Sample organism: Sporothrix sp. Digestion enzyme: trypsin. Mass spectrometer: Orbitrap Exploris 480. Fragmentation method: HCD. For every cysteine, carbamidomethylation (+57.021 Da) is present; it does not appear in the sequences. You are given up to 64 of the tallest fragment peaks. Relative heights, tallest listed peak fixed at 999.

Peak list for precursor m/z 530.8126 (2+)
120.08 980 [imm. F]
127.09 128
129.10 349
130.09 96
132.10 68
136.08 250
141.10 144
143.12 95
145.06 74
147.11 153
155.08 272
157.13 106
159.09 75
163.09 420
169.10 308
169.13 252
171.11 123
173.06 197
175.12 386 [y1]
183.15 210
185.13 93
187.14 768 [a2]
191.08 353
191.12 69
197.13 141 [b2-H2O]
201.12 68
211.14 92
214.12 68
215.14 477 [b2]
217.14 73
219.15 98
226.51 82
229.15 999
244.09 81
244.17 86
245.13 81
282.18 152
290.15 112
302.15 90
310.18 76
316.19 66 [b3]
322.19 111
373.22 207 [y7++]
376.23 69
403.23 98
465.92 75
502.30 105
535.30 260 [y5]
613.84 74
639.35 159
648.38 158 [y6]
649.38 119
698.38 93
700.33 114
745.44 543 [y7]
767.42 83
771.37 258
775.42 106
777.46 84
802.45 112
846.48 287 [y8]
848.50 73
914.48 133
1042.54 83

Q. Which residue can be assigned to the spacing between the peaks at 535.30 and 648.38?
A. Gap: 113.08 | Match: leucine or isoleucine (L/I) | Residue mass: 113.08

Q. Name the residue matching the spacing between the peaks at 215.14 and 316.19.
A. Measured gap 101.05 versus residue mass 101.05: a match to threonine (T).

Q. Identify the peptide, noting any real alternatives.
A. {"TITPLGGFVR": 0.98}
Likely also present: VPPALAQFQHVLDR (3+, m/z 530.96): y3 403.23, y4 502.30, y6 767.42, y7 914.48, y8 1042.54